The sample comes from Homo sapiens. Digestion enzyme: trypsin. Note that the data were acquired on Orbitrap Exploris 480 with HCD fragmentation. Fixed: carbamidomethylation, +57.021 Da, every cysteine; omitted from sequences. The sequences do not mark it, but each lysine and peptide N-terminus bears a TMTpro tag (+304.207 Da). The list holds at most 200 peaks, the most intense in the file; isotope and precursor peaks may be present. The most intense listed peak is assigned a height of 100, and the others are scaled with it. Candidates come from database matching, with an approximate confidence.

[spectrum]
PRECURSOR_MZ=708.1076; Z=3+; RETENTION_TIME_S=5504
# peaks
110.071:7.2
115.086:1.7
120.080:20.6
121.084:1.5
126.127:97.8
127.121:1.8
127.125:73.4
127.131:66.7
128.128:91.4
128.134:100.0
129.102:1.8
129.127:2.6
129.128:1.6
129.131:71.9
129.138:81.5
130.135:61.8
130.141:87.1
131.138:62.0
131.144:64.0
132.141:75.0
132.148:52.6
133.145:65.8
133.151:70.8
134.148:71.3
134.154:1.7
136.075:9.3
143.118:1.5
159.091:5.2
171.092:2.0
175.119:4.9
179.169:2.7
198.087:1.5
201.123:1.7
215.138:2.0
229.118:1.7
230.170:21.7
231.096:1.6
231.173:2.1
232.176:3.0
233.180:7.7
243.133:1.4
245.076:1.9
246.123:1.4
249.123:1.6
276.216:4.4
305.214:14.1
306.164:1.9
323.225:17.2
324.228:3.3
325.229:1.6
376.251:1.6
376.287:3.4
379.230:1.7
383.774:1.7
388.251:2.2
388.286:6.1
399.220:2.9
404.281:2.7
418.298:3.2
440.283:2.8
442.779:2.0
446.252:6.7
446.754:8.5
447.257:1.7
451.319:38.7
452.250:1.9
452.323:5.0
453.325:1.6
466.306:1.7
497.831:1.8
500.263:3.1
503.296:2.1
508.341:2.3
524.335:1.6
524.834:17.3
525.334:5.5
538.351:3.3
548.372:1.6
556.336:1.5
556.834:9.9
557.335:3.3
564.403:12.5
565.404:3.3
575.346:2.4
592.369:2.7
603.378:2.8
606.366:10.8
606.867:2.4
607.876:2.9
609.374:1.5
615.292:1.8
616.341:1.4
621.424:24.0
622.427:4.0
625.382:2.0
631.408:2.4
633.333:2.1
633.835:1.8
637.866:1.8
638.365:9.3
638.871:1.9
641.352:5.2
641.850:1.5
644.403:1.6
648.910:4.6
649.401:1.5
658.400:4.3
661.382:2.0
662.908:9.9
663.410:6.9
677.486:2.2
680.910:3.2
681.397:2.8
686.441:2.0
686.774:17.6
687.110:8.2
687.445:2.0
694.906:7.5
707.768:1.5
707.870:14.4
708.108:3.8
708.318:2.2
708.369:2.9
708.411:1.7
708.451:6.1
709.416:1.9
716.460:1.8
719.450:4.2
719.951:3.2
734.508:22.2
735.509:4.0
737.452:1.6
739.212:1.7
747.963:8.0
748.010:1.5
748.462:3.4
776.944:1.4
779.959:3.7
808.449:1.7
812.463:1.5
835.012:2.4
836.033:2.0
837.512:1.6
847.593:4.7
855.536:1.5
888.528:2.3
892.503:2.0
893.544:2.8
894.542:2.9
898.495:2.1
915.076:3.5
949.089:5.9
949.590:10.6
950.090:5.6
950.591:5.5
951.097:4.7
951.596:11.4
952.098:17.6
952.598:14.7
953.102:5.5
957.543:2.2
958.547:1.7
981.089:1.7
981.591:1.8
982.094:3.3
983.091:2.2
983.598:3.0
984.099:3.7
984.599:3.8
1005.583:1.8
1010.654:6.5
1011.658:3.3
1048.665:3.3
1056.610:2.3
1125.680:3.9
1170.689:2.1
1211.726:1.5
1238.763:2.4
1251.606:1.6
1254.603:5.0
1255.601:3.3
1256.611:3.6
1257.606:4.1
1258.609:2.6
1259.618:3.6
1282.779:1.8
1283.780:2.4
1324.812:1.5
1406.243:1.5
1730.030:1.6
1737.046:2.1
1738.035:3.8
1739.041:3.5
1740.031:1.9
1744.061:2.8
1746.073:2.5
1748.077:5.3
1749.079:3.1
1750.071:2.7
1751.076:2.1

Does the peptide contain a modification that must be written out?
Yes, this peptide carries oxidation on M1.

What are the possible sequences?
M[Oxidation]KLDYILGLK
Posterior probability: 0.99

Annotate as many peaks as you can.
[(128.134, "tag reporter"), (126.127, "tag reporter"), (128.128, "tag reporter"), (130.141, "tag reporter"), (129.138, "tag reporter"), (132.141, "tag reporter"), (127.125, "tag reporter"), (129.131, "tag reporter"), (134.148, "tag reporter"), (133.151, "tag reporter"), (127.131, "tag reporter"), (133.145, "tag reporter"), (131.144, "tag reporter"), (131.138, "tag reporter"), (130.135, "tag reporter"), (132.148, "tag reporter"), (451.319, "y1"), (621.424, "y3"), (734.508, "y4"), (686.774, "p-CH4SO^3"), (305.214, "cleaved tag"), (564.403, "y2"), (556.834, "b4^2"), (136.075, "Imm-Y"), (638.365, "b5^2"), (687.110, "p-CH4SO^3 13C"), (694.906, "b6^2"), (1010.654, "y6"), (452.323, "y1 13C"), (847.593, "y5"), (735.509, "y4 13C"), (622.427, "y3 13C"), (1125.680, "y7"), (708.108, "p^3"), (779.959, "b8^2"), (1011.658, "y6 13C"), (565.404, "y2 13C"), (557.335, "b4^2 13C"), (1048.665, "b4-CH4SO"), (129.127, "tag reporter"), (1238.763, "y8"), (442.779, "b2^2"), (687.445, "p-CH4SO^3 13C2"), (836.033, "y9^2"), (452.250, "b1"), (638.871, "b5^2 13C"), (127.121, "tag reporter"), (134.154, "tag reporter"), (447.257, "internal YILG"), (129.128, "tag reporter"), (453.325, "y1 13C2"), (1324.812, "b6-CH4SO"), (1211.726, "b5-CH4SO")]